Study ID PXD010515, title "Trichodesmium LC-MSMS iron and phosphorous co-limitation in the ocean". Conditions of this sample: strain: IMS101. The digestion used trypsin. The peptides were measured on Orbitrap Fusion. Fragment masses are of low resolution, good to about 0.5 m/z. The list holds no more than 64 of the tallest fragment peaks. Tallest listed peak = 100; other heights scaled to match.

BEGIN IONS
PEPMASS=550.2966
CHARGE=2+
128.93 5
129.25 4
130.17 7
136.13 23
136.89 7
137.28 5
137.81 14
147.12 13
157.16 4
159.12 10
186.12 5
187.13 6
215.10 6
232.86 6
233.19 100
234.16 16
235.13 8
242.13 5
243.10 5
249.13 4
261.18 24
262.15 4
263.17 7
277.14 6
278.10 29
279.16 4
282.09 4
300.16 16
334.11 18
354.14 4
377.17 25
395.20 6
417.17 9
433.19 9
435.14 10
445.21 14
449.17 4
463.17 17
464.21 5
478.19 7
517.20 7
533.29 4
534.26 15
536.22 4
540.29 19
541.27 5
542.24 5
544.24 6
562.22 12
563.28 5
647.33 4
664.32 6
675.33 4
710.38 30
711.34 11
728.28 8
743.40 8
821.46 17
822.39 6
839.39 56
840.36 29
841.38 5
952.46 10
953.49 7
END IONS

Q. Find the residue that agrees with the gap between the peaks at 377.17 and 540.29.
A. Measured gap 163.12 versus residue mass 163.06: a match to tyrosine (Y).

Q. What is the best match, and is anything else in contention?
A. FLEGLYVMK (0.99)

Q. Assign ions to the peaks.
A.
* 136.13 = imm Y
* 147.12 = y1
* 233.19 = a2
* 243.10 = b2-H2O
* 261.18 = b2
* 278.10 = y2
* 377.17 = y3
* 540.29 = y4
* 542.24 = b5-H2O
* 710.38 = y6
* 711.34 = y6 isotope
* 821.46 = y7-H2O
* 839.39 = y7
* 840.36 = y7 isotope
* 952.46 = y8
* 953.49 = b8